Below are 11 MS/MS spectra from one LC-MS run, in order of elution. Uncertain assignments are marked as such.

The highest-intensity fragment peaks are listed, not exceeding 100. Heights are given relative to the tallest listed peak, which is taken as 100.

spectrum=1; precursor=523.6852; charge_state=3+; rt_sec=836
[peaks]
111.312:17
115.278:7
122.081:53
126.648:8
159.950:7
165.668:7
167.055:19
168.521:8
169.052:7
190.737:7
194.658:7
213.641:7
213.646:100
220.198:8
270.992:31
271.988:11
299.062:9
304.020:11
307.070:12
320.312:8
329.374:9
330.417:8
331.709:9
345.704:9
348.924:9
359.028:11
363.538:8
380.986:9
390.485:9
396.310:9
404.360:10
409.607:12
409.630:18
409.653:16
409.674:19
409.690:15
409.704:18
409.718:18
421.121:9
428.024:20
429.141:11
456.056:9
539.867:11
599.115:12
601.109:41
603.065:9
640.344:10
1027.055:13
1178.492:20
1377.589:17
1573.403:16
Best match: none found

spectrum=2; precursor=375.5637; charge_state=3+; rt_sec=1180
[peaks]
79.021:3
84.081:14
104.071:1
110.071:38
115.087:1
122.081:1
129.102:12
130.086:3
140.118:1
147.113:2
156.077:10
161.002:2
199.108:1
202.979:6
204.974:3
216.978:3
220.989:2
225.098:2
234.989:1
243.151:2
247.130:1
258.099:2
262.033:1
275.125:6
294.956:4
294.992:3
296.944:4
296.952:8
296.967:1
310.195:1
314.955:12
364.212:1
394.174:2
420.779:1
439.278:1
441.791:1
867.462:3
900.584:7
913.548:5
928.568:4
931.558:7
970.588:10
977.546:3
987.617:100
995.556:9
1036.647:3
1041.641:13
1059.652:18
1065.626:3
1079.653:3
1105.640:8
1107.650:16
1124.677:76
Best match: RTARKLRSH, probability 90%
Chemical formula: C46H85N21O12
Matched intensity: 32%
Cleavages seen: 3 of 8
Fragment assignments: 1124.677 (prec) | 110.071 (Imm-H) | 84.081 (Imm-K-NH3) | 156.077 (y(1)) | 243.151 (b(4)(2+)) | 225.098 (y(2)-H2O) | 441.791 (b(7)(2+))

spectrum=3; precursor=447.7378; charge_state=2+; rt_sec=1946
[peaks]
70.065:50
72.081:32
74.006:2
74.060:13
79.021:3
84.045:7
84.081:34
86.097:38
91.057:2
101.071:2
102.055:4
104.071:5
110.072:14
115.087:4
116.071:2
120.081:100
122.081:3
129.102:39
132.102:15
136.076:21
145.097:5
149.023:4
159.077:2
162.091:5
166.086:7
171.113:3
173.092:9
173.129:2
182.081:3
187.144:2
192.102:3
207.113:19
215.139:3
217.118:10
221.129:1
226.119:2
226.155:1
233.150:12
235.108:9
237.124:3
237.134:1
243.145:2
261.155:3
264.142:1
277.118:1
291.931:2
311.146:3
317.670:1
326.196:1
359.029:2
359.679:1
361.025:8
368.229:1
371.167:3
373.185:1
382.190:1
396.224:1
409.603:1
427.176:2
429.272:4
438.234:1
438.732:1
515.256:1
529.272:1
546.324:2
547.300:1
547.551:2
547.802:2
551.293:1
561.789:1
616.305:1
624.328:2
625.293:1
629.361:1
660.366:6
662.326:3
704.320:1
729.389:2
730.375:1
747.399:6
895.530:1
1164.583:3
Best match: FSNKGQTL, probability 90%
Chemical formula: C39H63N11O13
Matched intensity: 48%
Cleavages seen: 5 of 7
Fragment assignments: 120.081 (Imm-F) | 86.097 (Imm-L/I) | 84.081 (Imm-K-NH3) | 207.113 (a(2)) | 132.102 (y(1)) | 74.060 (Imm-T) | 233.150 (y(2)) | 235.108 (b(2)) | 84.045 (Imm-Q-NH3) | 660.366 (y(6)) | 747.399 (y(7)) | 215.139 (y(2)-H2O) | 662.326 (b(6)) | 101.071 (Imm-Q) | 729.389 (y(7)-H2O) | 546.324 (y(5)) | 730.375 (y(7)-NH3) | 438.732 (prec-H2O(2+)) | 373.185 (b(7)-H2O(2+)) | 382.190 (b(7)(2+))

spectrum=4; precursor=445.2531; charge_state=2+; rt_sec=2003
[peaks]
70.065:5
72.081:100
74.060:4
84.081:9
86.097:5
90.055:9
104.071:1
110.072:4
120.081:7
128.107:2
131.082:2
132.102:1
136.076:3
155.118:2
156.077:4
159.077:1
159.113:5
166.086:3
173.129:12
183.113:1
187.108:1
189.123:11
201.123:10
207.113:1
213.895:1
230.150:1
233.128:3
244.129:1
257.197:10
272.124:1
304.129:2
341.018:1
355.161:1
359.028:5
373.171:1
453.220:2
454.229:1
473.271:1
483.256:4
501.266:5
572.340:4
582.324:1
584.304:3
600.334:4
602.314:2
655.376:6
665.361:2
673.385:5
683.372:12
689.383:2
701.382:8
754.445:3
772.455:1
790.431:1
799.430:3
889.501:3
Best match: VTKDGVTVA, probability 95%
Chemical formula: C38H68N10O14
Matched intensity: 70%
Cleavages seen: 6 of 8
Fragment assignments: 72.081 (Imm-V) | 683.372 (b(7)-H2O) | 173.129 (a(2)) | 189.123 (y(2)) | 201.123 (b(2)) | 90.055 (y(1)) | 84.081 (Imm-K-NH3) | 701.382 (b(7)) | 501.266 (b(5)) | 673.385 (a(7)) | 74.060 (Imm-T) | 600.334 (b(6)) | 483.256 (b(5)-H2O) | 572.340 (a(6)) | 889.501 (prec) | 689.383 (y(7)) | 582.324 (b(6)-H2O) | 183.113 (b(2)-H2O) | 373.171 (internal DGVT) | 790.431 (y(8)) | 473.271 (a(5)) | 230.150 (internal TK) | 272.124 (internal DGV) | 244.129 (internal KD)

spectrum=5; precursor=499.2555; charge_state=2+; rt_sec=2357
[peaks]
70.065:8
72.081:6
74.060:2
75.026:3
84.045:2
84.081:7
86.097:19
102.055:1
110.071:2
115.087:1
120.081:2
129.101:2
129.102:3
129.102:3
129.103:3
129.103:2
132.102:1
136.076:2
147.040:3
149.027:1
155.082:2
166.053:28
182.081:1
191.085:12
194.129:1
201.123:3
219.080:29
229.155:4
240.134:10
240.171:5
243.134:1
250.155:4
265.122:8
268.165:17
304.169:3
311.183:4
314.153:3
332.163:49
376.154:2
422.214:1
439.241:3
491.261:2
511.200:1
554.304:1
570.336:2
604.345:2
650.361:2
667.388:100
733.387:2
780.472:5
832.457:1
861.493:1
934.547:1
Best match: AAKGYIEVM[Oxidation], probability 99%
Chemical formula: C44H72N10O14S
Matched intensity: 22%
Cleavages seen: 4 of 8
Fragment assignments: 166.053 (y(1)) | 86.097 (Imm-L/I) | 265.122 (y(2)) | 84.081 (Imm-K-NH3) | 72.081 (Imm-V) | 201.123 (y(2)-CH4SO) | 491.261 (b(5)) | 136.076 (Imm-Y) | 604.345 (b(6)) | 733.387 (b(7)) | 376.154 (y(3)-H2O) | 84.045 (Imm-E-H2O) | 115.087 (a(2)) | 102.055 (Imm-E) | 832.457 (b(8))

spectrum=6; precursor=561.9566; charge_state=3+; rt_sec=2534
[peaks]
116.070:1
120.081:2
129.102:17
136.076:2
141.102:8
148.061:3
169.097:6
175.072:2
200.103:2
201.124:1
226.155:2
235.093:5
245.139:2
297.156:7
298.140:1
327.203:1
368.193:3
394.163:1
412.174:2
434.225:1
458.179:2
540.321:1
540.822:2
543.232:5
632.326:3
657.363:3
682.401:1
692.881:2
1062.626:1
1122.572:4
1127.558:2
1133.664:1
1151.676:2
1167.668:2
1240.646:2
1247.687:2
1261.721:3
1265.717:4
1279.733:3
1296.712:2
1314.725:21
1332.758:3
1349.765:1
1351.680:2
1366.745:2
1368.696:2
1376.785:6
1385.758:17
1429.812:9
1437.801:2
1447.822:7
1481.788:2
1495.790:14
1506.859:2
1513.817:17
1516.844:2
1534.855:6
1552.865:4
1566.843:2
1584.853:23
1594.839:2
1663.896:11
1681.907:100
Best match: DSIQLHAKSFVSNHT, probability 90%
Chemical formula: C73H114N22O24
Matched intensity: 4%
Cleavages seen: 4 of 14
Fragment assignments: 1351.680 (y(12)-NH3) | 120.081 (Imm-F) | 1481.788 (y(13)) | 1127.558 (y(10)) | 1368.696 (y(12)) | 1240.646 (y(11)) | 175.072 (a(2)) | 298.140 (b(3)-H2O)
Likely also present: PAQAPKRTQAPTKASE, 3+, precursor 560.97. Ions: 148.061 (y(1)) | 169.097 (b(2)) | 235.093 (y(2)) | 297.156 (b(3)) | 368.193 (b(4)) | 434.225 (y(4)) | 632.326 (y(6)) | 1247.687 (b(12))

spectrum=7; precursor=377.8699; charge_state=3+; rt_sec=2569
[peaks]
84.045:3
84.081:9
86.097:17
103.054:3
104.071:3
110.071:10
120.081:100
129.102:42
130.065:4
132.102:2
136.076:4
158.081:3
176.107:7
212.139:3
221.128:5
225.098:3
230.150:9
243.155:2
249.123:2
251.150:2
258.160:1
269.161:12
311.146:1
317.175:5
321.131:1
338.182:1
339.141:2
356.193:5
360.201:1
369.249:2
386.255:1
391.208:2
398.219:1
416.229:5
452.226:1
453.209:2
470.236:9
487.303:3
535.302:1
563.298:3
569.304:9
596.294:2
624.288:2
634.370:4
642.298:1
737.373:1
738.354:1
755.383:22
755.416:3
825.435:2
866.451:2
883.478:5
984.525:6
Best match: FTKWVNSHL, probability 99%
Chemical formula: C54H78N14O13
Matched intensity: 71%
Cleavages seen: 8 of 8
Fragment assignments: 120.081 (Imm-F) | 755.383 (y(6)) | 86.097 (Imm-L/I) | 269.161 (y(2)) | 110.071 (Imm-H) | 470.236 (y(4)) | 230.150 (internal TK) | 84.081 (Imm-K-NH3) | 569.304 (y(5)) | 984.525 (y(8)) | 221.128 (a(2)) | 356.193 (y(3)) | 416.229 (internal TKW) | 883.478 (y(7)) | 225.098 (internal SH) | 212.139 (internal TK-H2O) | 563.298 (b(4)) | 132.102 (y(1)) | 339.141 (internal NSH) | 249.123 (b(2)) | 251.150 (y(2)-H2O) | 453.209 (y(4)-NH3) | 866.451 (y(7)-NH3) | 535.302 (a(4)) | 321.131 (internal NSH-H2O) | 338.182 (y(3)-H2O) | 452.226 (y(4)-H2O) | 398.219 (internal TKW-H2O) | 738.354 (y(6)-NH3) | 737.373 (y(6)-H2O)

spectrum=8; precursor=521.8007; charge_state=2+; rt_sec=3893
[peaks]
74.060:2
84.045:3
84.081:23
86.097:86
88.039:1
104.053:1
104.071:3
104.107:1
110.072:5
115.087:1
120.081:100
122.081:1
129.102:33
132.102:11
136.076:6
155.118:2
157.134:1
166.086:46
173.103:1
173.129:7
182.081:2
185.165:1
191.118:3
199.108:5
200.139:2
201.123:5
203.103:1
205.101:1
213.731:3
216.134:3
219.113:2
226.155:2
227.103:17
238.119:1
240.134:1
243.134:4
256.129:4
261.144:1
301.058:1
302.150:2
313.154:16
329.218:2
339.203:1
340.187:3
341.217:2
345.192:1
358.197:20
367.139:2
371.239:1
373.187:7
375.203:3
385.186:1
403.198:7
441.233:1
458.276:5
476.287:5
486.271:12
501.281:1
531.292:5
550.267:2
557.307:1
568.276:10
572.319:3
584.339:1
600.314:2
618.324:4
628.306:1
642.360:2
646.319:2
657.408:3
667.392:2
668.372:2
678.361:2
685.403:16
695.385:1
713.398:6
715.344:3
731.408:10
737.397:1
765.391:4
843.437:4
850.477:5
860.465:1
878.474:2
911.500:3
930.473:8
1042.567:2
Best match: KAPGFALPEL, probability 99%
Chemical formula: C50H79N11O13
Matched intensity: 55%
Cleavages seen: 6 of 9
Fragment assignments: 120.081 (Imm-F) | 86.097 (Imm-L/I) | 84.081 (Imm-K-NH3) | 358.197 (y(3)) | 227.103 (internal PE) | 685.403 (b(7)) | 486.271 (internal PGFAL) | 132.102 (y(1)) | 373.187 (internal APGF) | 199.108 (internal PE-CO) | 243.134 (y(2)-H2O) | 911.500 (b(9)) | 340.187 (y(3)-H2O) | 84.045 (Imm-E-H2O) | 657.408 (a(7)) | 191.118 (internal FA-CO) | 572.319 (b(6)) | 200.139 (b(2)) | 668.372 (b(7)-NH3) | 219.113 (internal FA) | 667.392 (b(7)-H2O) | 302.150 (internal PGF) | 501.281 (b(5)) | 261.144 (y(2))
Likely also present: ISKFPSAFF, 2+, precursor 522.28. Ions: 166.086 (y(1)) | 201.123 (b(2)) | 313.154 (y(2)) | 329.218 (b(3)) | 476.287 (b(4)) | 568.276 (y(5)) | 715.344 (y(6)) | 731.408 (b(7)) | 843.437 (y(7)) | 878.474 (b(8)) | 930.473 (y(8))

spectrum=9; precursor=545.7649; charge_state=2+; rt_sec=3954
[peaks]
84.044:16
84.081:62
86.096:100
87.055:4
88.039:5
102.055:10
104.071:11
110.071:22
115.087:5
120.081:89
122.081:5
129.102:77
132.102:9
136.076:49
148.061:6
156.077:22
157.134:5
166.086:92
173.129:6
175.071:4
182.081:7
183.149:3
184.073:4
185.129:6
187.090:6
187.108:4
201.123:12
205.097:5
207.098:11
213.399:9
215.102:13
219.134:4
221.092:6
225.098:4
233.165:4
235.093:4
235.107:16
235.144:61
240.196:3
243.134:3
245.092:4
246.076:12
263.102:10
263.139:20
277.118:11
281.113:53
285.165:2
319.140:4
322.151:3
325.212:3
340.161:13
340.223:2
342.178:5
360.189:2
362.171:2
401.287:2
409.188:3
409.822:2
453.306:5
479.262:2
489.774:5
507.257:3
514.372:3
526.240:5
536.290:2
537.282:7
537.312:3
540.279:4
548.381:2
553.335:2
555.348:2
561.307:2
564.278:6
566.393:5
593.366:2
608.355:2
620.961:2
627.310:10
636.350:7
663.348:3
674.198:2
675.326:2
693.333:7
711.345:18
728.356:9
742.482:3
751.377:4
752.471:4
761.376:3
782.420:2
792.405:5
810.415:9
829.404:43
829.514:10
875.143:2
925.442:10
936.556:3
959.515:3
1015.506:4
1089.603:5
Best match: SSKGFGFVDF, probability 99%
Chemical formula: C52H71N11O15
Matched intensity: 33%
Cleavages seen: 7 of 9
Fragment assignments: 166.086 (y(1)) | 120.081 (Imm-F) | 84.081 (Imm-K-NH3) | 281.113 (y(2)) | 711.345 (b(7)) | 263.102 (y(2)-H2O) | 925.442 (b(9)) | 810.415 (b(8)) | 693.333 (b(7)-H2O) | 564.278 (b(6)) | 342.178 (b(4)-H2O) | 88.039 (Imm-D) | 792.405 (b(8)-H2O) | 175.071 (b(2)) | 409.188 (internal GFGF) | 507.257 (b(5)) | 362.171 (y(3)-H2O) | 782.420 (a(8)) | 360.189 (b(4)) | 479.262 (a(5))
Likely also present: YVTTSTRTY, 2+, precursor 546.27. Ions: 182.081 (y(1)) | 263.139 (b(2)) | 540.279 (y(4)) | 627.310 (y(5)) | 728.356 (y(6)) | 829.404 (y(7))

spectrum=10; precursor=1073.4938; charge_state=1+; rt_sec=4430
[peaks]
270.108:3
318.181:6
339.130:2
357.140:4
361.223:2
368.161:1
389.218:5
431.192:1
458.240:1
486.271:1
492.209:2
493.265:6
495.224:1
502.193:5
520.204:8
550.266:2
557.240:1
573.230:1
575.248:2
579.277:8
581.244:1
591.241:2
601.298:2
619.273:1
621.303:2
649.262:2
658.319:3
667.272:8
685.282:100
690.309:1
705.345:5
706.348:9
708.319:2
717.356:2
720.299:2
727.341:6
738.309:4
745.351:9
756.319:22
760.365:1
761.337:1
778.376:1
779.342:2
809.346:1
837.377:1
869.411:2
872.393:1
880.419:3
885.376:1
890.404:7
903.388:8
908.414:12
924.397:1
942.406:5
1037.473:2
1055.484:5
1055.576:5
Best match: VAFAPDGSYF, probability 99%
Chemical formula: C52H68N10O15
Matched intensity: 73%
Cleavages seen: 8 of 9
Fragment assignments: 685.282 (y(6)) | 756.319 (y(7)) | 908.414 (b(9)) | 745.351 (b(8)) | 520.204 (internal PDGSY) | 667.272 (y(6)-H2O) | 903.388 (y(8)) | 890.404 (b(9)-H2O) | 727.341 (b(8)-H2O) | 318.181 (b(3)) | 389.218 (b(4)) | 1055.484 (prec-H2O) | 357.140 (internal PDGS) | 738.309 (y(7)-H2O) | 658.319 (b(7)) | 270.108 (internal PDG) | 880.419 (a(9)) | 361.223 (a(4)) | 601.298 (b(6)) | 717.356 (a(8)) | 486.271 (b(5)) | 431.192 (internal FAPD) | 885.376 (y(8)-H2O)

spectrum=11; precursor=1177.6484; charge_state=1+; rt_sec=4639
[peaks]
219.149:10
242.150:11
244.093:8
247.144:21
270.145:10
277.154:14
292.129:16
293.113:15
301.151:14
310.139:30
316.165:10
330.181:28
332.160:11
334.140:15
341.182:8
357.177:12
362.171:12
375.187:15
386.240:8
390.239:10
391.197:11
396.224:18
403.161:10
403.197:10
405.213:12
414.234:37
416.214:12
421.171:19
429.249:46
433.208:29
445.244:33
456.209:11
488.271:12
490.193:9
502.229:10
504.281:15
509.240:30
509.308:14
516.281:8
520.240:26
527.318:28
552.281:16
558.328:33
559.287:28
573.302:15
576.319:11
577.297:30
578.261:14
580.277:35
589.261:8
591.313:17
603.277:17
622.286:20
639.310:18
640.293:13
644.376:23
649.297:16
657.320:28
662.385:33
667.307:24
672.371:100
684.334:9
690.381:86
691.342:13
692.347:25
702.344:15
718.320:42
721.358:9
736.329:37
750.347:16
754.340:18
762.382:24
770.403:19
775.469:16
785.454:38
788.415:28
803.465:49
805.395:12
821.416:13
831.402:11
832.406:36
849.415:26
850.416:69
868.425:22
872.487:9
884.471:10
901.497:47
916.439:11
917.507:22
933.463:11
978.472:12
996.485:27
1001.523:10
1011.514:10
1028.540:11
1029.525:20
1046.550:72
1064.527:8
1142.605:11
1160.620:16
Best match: YIIGGSVINEL, probability 99%
Chemical formula: C54H88N12O17
Matched intensity: 34%
Cleavages seen: 8 of 10
Fragment assignments: 672.371 (b(7)-H2O) | 690.381 (b(7)) | 1046.550 (b(10)) | 803.465 (b(8)) | 901.497 (y(9)) | 785.454 (b(8)-H2O) | 414.234 (internal SVIN) | 662.385 (a(7)) | 788.415 (y(8)) | 917.507 (b(9)) | 1029.525 (b(10)-NH3) | 770.403 (y(8)-H2O) | 591.313 (b(6)) | 775.469 (a(8)) | 1160.620 (prec-NH3) | 504.281 (b(5)) | 375.187 (y(3)) | 573.302 (b(6)-H2O) | 277.154 (b(2)) | 301.151 (internal GGSV) | 357.177 (y(3)-H2O) | 488.271 (y(4)) | 1028.540 (b(10)-H2O) | 884.471 (y(9)-NH3) | 390.239 (b(3))

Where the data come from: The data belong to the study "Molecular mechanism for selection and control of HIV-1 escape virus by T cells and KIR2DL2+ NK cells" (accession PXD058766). The study's record names Homo sapiens and Human immunodeficiency virus 1. The sample: strain: CD4.221-C*12:02; material: B lymphoblastoid cells; treatment: HIV-1 NL4-3 PolV472A infection; genotype: virus Pol V472A mutant; time: 3 days post infection; extract: HLA class I peptides (W6/32 immunoprecipitation); fraction: even fraction pool. The peptides went into the measurement without being digested by a protease. Analysis was carried out on Q Exactive HF.